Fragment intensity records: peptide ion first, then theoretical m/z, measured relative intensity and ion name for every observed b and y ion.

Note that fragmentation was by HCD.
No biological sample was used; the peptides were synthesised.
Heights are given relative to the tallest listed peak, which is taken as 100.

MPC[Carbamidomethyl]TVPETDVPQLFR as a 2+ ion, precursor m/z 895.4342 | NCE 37
175.12;8 y1,
229.10;5 b2,
322.19;3 y2,
389.13;13 b3,
435.27;2 y3,
490.18;9 b4,
589.25;1 b5,
601.31;1 y10^2,
660.38;20 y5,
759.45;51 y6,
874.48;3 y7,
975.53;10 y8,
1104.57;5 y9,
1201.62;100 y10,
1300.69;8 y11,
1401.74;7 y12,
1561.77;4 y13

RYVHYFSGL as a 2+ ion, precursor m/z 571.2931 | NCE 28
132.10;11 y1,
189.12;14 y2,
276.16;23 y3,
278.65;35 b4^2,
320.17;3 b2,
360.18;94 b5^2,
419.24;18 b3,
423.22;13 y4,
433.72;50 b6^2,
477.24;52 b7^2,
505.75;37 b8^2,
556.30;100 b4,
586.29;6 y5,
719.36;44 b5,
723.35;7 y6,
866.43;18 b6,
953.46;3 b7,
1010.48;4 b8

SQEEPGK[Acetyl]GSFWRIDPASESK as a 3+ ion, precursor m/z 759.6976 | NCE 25
147.11;1 y1,
216.10;30 b2,
234.14;3 y2,
345.14;13 b3,
474.18;13 b4,
618.31;14 y6,
668.34;1 y11^2,
711.85;1 y12^2,
740.36;11 y13^2,
798.36;2 b7,
825.42;1 y14^2,
853.93;4 y15^2,
902.45;100 y16^2,
957.95;6 b17^2,
966.98;17 y17^2,
1022.47;6 b18^2,
1031.50;38 y18^2

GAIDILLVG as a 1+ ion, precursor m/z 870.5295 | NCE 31
129.07;2 b2,
175.11;3 y2,
242.15;16 b3,
288.19;2 y3,
357.18;83 b4,
470.26;100 b5,
583.34;81 b6,
696.43;21 b7,
795.50;4 b8

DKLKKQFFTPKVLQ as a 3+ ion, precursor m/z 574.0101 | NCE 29
147.08;100 y1,
244.13;25 b2,
260.16;40 y2,
292.69;10 y5^2,
357.21;20 b3,
371.23;10 b6^2,
444.77;25 b7^2,
485.31;5 b4,
518.30;35 b8^2,
568.83;35 b9^2,
584.38;80 y5,
613.40;5 b5,
618.36;10 y10^2,
681.40;15 b11^2,
682.41;20 y11^2,
685.42;30 y6,
730.93;30 b12^2,
738.95;40 y12^2,
787.48;45 b13^2,
832.49;15 y7,
979.56;5 y8

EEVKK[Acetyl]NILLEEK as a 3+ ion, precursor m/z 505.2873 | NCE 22
147.11;2 y1,
259.09;5 b2,
259.64;4 y4^2,
276.16;6 y2,
316.19;14 y5^2,
372.73;5 y6^2,
385.71;1 b6^2,
405.20;13 y3,
442.25;9 b7^2,
498.79;2 b8^2,
514.80;2 y8^2,
518.28;83 y4,
578.85;26 y9^2,
619.85;2 b10^2,
628.38;30 y10^2,
631.37;100 y5,
692.91;4 y11^2,
744.45;8 y6,
770.40;3 b6,
883.49;2 b7

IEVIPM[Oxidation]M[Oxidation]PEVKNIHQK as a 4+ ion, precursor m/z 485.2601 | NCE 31
147.11;17 y1,
243.13;84 b2,
275.17;15 y2,
320.18;2 y5^2,
342.20;43 b3,
364.88;4 y9^3,
384.23;3 y6^2,
412.23;17 y3,
433.76;20 y7^2,
455.29;22 b4,
495.25;81 y12^3,
525.31;10 y4,
546.81;59 y9^2,
552.34;14 b5,
620.33;22 y10^2,
639.36;22 y5,
693.85;13 y11^2,
699.37;7 b6,
742.37;100 y12^2,
763.90;3 b13^2,
798.92;8 y13^2,
866.52;13 y7,
995.56;3 y8,
1092.62;19 y9,
1239.65;4 y10

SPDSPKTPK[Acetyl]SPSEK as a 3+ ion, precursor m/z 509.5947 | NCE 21
147.11;2 y1,
185.09;27 b2,
230.62;2 y4^2,
274.14;4 y5^2,
300.12;15 b3,
357.18;7 b7^2,
387.15;15 b4,
405.70;2 b8^2,
407.72;35 y7^2,
458.24;12 y8^2,
460.24;10 y4,
490.76;18 b9^2,
522.29;3 y9^2,
534.27;9 b10^2,
547.27;19 y5,
570.82;51 y10^2,
612.30;7 b6,
614.33;36 y11^2,
671.85;100 y12^2,
690.84;2 b13^2,
713.35;12 b7,
717.38;2 y6,
720.37;8 y13^2,
814.43;11 y7,
915.48;2 y8

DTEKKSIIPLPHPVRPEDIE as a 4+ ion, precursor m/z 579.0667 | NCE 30
148.06;43 y1,
217.08;11 b2,
261.14;7 y2,
401.72;4 b7^2,
453.93;4 b12^3,
458.26;14 b8^2,
466.92;11 y12^3,
477.75;14 y8^2,
542.31;4 y14^3,
546.28;7 y9^2,
563.33;7 b10^2,
594.80;45 y10^2,
602.31;4 b5,
611.86;4 b11^2,
646.70;2 b17^3,
651.35;5 y11^2,
656.71;2 y17^3,
680.39;11 b12^2,
685.04;14 b18^3,
689.35;5 b6,
699.73;5 y18^3,
699.87;100 y12^2,
722.74;12 b19^3,
728.91;4 b13^2,
733.41;2 y19^3,
756.41;11 y13^2,
758.37;2 y6,
802.43;9 b7,
915.51;4 b8,
954.49;27 y8,
1188.60;4 y10